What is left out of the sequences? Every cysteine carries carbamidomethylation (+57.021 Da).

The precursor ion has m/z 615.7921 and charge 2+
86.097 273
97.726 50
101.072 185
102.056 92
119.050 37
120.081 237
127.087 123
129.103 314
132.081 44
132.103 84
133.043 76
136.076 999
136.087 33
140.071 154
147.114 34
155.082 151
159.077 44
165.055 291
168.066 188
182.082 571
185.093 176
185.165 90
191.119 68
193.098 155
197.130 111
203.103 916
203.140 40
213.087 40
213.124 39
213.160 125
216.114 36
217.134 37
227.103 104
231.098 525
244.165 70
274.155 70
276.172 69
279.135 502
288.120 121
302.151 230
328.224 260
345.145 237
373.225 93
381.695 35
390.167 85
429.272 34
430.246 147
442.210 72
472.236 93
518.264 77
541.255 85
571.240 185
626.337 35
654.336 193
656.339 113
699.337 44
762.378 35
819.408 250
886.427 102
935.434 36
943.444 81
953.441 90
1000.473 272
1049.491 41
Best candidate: TEGPFKPEYY
P(correct): 0.99
Could also be: none
Mods: none; Monoisotopic mass: 1229.5605 Da; Precursor error: +7.5 ppm; Matched intensity: 55%; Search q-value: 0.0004; Protein match: Adenosylhomocysteinase (NEMVEDRAFT_v1g234207, A7RME1); Organism: Nematostella vectensis; Cleavage: one end was not made by the enzyme
Fragment assignments: {"182.082": "y1", "345.145": "y2", "571.240": "y4", "699.337": "y5", "943.444": "y7", "472.236": "y7++", "1000.473": "y8", "231.098": "b2", "288.120": "b3", "886.427": "b8", "1049.491": "b9", "213.087": "b2-H2O", "203.103": "a2", "127.087": "int. GP-CO", "155.082": "int. GP", "227.103": "int. PE", "276.172": "int. FK", "302.151": "int. GPF", "373.225": "int. PFK", "390.167": "int. PEY", "430.246": "int. GPFK", "518.264": "int. KPEY", "102.056": "imm. E", "120.081": "imm. F", "136.076": "imm. Y"}

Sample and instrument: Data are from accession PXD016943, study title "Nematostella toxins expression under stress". The sample under study is from Nematostella vectensis. Conditions of this sample: material: whole polyps (3 females pooled); strain: North Carolina population; treatment: control (20 °C, normal conditions). The sample was digested using trypsin. Mass spectrometer Q Exactive, fragmentation HCD.